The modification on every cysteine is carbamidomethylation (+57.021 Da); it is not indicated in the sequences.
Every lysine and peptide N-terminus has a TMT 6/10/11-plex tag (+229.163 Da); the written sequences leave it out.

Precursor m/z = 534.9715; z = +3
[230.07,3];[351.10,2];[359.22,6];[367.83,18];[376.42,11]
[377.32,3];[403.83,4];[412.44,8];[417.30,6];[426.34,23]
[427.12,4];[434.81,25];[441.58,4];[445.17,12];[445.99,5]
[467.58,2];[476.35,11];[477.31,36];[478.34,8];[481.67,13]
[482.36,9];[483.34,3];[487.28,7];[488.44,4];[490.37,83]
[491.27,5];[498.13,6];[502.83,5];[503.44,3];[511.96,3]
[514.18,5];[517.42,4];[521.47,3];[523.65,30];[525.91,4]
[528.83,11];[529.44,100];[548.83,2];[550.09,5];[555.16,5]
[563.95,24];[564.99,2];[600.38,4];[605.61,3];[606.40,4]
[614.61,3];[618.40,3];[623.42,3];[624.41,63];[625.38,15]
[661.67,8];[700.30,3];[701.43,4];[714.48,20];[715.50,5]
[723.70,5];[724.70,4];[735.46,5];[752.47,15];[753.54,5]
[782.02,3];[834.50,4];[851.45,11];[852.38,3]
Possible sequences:
  QELNHQFTK (very high)
Modified residues: only the fixed ones | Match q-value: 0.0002 | Organism: Homo sapiens | Residues the ladder does not order: none
Ions assigned:
[230.07,3] "?";[351.10,2] "?";[359.22,6] "y1-NH3";[367.83,18] "y4-H2O^2";[376.42,11] "y1"
[377.32,3] "y1 iso1";[403.83,4] "?";[412.44,8] "?";[417.30,6] "?";[426.34,23] "b5^2"
[427.12,4] "?";[434.81,25] "?";[441.58,4] "?";[445.17,12] "y5^2";[445.99,5] "?"
[467.58,2] "?";[476.35,11] "?";[477.31,36] "y2";[478.34,8] "y2 iso1";[481.67,13] "?"
[482.36,9] "?";[483.34,3] "?";[487.28,7] "b2";[488.44,4] "?";[490.37,83] "b6^2"
[491.27,5] "?";[498.13,6] "?";[502.83,5] "?";[503.44,3] "?";[511.96,3] "?"
[514.18,5] "?";[517.42,4] "?";[521.47,3] "?";[523.65,30] "?";[525.91,4] "?"
[528.83,11] "?";[529.44,100] "?";[548.83,2] "?";[550.09,5] "?";[555.16,5] "?"
[563.95,24] "b7^2";[564.99,2] "?";[600.38,4] "b3";[605.61,3] "?";[606.40,4] "y3-H2O"
[614.61,3] "?";[618.40,3] "?";[623.42,3] "y8^2";[624.41,63] "y3";[625.38,15] "y3 iso1"
[661.67,8] "?";[700.30,3] "?";[701.43,4] "?";[714.48,20] "b4";[715.50,5] "b4 iso1"
[723.70,5] "?";[724.70,4] "?";[735.46,5] "?";[752.47,15] "y4";[753.54,5] "y4 iso1"
[782.02,3] "?";[834.50,4] "?";[851.45,11] "b5";[852.38,3] "b5 iso1"

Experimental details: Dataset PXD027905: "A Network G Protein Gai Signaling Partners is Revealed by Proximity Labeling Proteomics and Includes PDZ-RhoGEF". Sample organism: Homo sapiens. Reduction with DTT, chloroacetamide alkylation, trypsin digestion, C18 desalting, TMT10plex labeling, pooled, high-pH reversed-phase fractionation into 8 fractions; nano-LC C18 50 cm, Orbitrap Fusion, multinotch SPS-MS3 quantitation. Digestion: trypsin. Setup: Orbitrap Fusion, CID. The fragment scans are low resolution (about ±0.5 m/z).